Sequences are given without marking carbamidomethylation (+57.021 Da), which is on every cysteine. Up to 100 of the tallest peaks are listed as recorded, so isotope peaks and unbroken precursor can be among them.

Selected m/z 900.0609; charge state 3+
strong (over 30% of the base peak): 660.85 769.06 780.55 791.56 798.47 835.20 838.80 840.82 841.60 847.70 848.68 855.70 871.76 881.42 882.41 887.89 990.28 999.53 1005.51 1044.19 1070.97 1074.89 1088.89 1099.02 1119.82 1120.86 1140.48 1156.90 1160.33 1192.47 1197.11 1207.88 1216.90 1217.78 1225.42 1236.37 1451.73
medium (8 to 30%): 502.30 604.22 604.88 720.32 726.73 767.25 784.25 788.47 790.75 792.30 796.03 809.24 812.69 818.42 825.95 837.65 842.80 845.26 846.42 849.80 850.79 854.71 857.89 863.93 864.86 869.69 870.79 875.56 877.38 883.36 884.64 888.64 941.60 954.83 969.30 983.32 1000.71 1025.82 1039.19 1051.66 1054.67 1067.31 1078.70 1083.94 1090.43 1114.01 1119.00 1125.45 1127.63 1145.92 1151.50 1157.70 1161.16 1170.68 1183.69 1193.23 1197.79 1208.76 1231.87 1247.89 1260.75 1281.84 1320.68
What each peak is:
502.30	y_4
720.32	y_6
726.73	b_12^2+
790.75	b_13^2+
791.56	y_7
818.42	b_7
847.70	b_14^2+
954.83	b_16^2+
990.28	b_17^2+
1005.51	y_9
1025.82	b_18^2+
1067.31	y_18^2+
1078.70	b_9
1119.82	y_10
1120.86	y_10 isotope
1156.90	b_20^2+
1160.33	y_20^2+
1192.47	b_21^2+
1207.88	b_10 or y_21-H2O^2+
1216.90	y_21^2+
1247.89	y_11
1260.75	b_22^2+
1320.68	b_11
1451.73	b_12
Peptide call: HEIEGHDMEEIMKNLTAAFDAHC [99%]
Mods: only the fixed ones
Formula: C113H172N32O39S3
Calculated monoisotopic mass: 2697.1622 Da
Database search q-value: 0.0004
Source protein: Bacilliredoxin BrxA (brxA, P54170)
Residues whose order the peaks leave open: H1-E2, E4-G5, H6-D7, M8-E9, E10-I11, L15-T16

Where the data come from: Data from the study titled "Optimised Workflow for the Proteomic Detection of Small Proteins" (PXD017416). In terms of species, the sample is from Bacillus subtilis subsp. subtilis str. 168. Sample details: strain: 168 trp+; material: cells (intracellular proteins); extract: Arg-C digest; method: LTQ Orbitrap Elite, CID. The experiment used CID for fragmentation. MS2 resolution: low (0.5 m/z tolerance).